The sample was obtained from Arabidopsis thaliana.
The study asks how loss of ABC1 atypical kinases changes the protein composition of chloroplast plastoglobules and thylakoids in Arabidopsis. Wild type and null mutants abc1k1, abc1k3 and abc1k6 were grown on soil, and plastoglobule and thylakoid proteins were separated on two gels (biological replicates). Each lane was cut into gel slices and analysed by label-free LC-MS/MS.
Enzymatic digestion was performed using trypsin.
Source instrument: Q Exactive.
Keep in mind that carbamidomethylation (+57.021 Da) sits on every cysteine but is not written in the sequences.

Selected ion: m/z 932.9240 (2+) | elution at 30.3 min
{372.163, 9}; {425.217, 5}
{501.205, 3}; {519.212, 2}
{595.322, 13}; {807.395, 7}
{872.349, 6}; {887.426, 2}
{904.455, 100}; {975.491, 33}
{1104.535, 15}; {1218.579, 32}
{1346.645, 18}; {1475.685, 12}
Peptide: EM[Oxidation]LEQNEAPPDAVSYR
Confidence: almost certain
Alternative assignments: n/a
Precursor mass error: +1.4 ppm; Backbone bonds with an ion: 9 of 15; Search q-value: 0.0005; Protein's organism: Arabidopsis thaliana; Precursor neutral mass: 1863.833 Da
Peaks accounted for: y3 +SYR (425.22), y5 +AV (595.32), y7 +PD (807.40), y8 +P (904.46), y9 +A (975.49), y10 +E (1104.54), y11 +N (1218.58), y12 +Q (1346.65), y13 +E (1475.69), b4 (519.21), y8-NH3 (887.43), b3-H2O (372.16), b4-H2O (501.21), b7-H2O (872.35)